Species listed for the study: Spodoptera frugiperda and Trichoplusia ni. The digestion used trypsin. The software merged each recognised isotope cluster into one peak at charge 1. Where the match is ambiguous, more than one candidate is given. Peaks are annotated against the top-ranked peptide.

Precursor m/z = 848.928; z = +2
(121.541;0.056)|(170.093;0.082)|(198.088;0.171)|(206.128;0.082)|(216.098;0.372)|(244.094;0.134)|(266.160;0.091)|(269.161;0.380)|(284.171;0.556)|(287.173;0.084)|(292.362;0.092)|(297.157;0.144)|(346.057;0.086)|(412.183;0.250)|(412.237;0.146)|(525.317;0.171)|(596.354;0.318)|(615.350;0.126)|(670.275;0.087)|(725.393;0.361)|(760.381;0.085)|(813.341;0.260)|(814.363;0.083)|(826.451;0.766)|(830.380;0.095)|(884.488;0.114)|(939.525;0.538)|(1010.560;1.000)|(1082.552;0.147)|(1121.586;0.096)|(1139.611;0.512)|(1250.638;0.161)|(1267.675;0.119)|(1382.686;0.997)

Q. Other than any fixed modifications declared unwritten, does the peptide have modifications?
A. None.

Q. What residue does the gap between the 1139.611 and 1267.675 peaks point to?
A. The spacing of 128.064 matches glutamine (Q), whose residue mass is 128.059.

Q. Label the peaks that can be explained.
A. y2 +HK (284.171) | y3 +Q (412.237) | y4 +L (525.317) | y5 +A (596.354) | y6 +E (725.393) | y7 +T (826.451) | y8 +L (939.525) | y9 +A (1010.560) | y10 +E (1139.611) | y11 +Q (1267.675) | y12 +D (1382.686) | b3 +GGT (216.098) | y2-H2O (266.160) | y10-H2O (1121.586) | y11-NH3 (1250.638) | b3-H2O (198.088) | b4-H2O (297.157) | b5-H2O (412.183) | b7-NH3 (670.275) | DQ internal (244.094)

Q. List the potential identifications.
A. GGTVDQEALTEALQHK [99%]

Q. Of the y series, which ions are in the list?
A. y2, y3, y4, y5, y6, y7, y8, y9, y10, y11 and y12.

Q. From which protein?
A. Glyoxylate reductase/hydroxypyruvate reductase (LOC113507140, A0A7E5WZZ9, Trichoplusia ni), residues 275 to 290; the same sequence is also encoded elsewhere (other genes: 1).

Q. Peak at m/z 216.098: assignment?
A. The ion at m/z 216.098 is b3, corresponding to the first 3 residues (GGT), charge 1+.